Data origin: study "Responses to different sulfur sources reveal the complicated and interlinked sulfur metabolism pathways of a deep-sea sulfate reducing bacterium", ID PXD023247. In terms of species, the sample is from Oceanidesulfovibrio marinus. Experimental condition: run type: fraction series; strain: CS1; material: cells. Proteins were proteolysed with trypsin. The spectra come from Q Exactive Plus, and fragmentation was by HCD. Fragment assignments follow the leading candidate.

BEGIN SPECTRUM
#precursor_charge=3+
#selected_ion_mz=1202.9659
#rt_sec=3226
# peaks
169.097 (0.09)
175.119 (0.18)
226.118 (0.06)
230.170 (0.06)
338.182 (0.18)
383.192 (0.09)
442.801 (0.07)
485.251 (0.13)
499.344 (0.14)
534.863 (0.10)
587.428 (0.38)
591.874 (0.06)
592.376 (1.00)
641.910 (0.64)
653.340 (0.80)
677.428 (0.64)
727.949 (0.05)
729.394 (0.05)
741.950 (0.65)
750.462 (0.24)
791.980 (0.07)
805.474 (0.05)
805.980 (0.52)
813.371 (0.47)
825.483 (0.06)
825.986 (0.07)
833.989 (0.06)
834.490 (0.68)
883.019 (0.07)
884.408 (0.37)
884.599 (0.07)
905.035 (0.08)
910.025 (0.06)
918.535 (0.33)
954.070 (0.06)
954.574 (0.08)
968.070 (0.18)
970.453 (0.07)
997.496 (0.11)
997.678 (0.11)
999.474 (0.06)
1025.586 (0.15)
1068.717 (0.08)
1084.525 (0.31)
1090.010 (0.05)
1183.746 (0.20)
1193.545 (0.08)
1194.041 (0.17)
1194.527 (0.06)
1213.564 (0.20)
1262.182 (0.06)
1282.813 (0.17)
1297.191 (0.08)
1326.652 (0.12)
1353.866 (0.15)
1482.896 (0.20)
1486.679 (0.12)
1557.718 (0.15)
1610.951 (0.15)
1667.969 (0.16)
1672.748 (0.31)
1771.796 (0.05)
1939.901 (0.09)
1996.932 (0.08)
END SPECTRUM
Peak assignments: 169.10 = internal-PA; 175.12 = y1; 226.12 = internal-GPA; 230.17 = cleaved tag; 338.18 = y2; 383.19 = internal-PAVD; 442.80 = b4^2+; 485.25 = y3; 499.34 = b5^2+; 534.86 = b6^2+; 587.43 = b1; 592.38 = b7^2+; 641.91 = b8^2+; 653.34 = y5; 677.43 = b9^2+; 741.95 = b10^2+; 805.98 = b11^2+; 813.37 = y6; 825.48 = b12-H2O^2+; 825.99 = b12-H2O^2+ iso1; 834.49 = b12^2+; 883.02 = b13^2+; 884.41 = y7; 884.60 = b4; 910.03 = b14-NH3^2+; 918.54 = b14^2+; 968.07 = b15^2+; 970.45 = y17^2+; 997.50 = y8; 997.68 = b5; 1025.59 = b16^2+; 1068.72 = b6; 1084.53 = y9; 1183.75 = b7; 1213.56 = y10; 1262.18 = b20^2+; 1282.81 = b8; 1297.19 = b21-NH3^2+; 1326.65 = y11; 1482.90 = b10; 1486.68 = y12; 1557.72 = y13; 1610.95 = b11; 1667.97 = b12; 1672.75 = y14; 1939.90 = y17; 1996.93 = y18
Putative peptide: (tmt)-K(tmt)PTVIADVAEQGPAVDAC(cam)LESLAC(cam)PAFYR (confidence 99%)
Chemical formula: C154[13C]8H258N38[15N]2O48S2
Error: +3.6 ppm
Share of listed intensity explained: 89%
Backbone bonds with an ion: 25 of 28
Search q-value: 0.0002
From protein: Indolepyruvate oxidoreductase subunit IorA (iorA, A0ABX6NCR0)
Position in protein: 575-603
Taxon: Oceanidesulfovibrio marinus
Neutral mass: 3605.876 Da